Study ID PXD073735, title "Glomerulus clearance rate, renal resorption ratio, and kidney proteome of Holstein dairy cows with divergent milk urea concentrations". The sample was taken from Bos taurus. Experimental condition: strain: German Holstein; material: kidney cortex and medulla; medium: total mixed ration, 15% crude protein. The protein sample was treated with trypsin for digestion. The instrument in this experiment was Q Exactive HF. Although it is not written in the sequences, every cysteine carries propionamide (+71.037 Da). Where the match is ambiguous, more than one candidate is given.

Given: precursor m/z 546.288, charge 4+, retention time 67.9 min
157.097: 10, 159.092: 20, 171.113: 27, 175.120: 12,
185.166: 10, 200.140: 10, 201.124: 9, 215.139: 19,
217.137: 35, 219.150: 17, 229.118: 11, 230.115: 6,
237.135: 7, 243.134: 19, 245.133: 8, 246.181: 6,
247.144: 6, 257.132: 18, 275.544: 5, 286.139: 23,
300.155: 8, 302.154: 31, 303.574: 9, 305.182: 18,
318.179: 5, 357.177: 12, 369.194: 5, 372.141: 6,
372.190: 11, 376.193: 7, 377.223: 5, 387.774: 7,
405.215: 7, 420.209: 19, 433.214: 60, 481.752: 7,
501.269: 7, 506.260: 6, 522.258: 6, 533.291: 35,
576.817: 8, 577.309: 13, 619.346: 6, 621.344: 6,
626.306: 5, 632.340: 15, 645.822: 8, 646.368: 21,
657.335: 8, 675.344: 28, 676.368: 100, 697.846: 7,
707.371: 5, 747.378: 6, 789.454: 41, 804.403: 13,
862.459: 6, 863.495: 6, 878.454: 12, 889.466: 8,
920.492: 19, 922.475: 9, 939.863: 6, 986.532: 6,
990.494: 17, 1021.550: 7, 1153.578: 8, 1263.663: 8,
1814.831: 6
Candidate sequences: {"IENISSLHQLQMLELGSNR": "90%"}
Modifications: none
Formula: C92H156N28O31S
Calculated mass: 2181.1212 Da
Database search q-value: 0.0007
Protein: Protein phosphatase 1 regulatory subunit 7 (PPP1R7, Q3T0W4)
Protein's organism: Bos taurus
Peak assignments:
175.120  y(1)
376.193  y(3)
433.214  y(4)
675.344  y(6)
243.134  b(2)
357.177  b(3)
1263.663  b(11)
632.340  b(11)²⁺
697.846  b(12)²⁺
657.335  y(6)-H2O
626.306  b(6)-H2O
215.139  a(2)
300.155  internal ELG
372.190  internal LGSN
Likely also present: GLMIGIEMVK (2+, m/z 545.80): b(2) 171.113, y(2) 246.181, b(3) 302.154, y(3) 377.223, y(5) 619.346, y(6) 676.368, y(7) 789.454, y(8) 920.492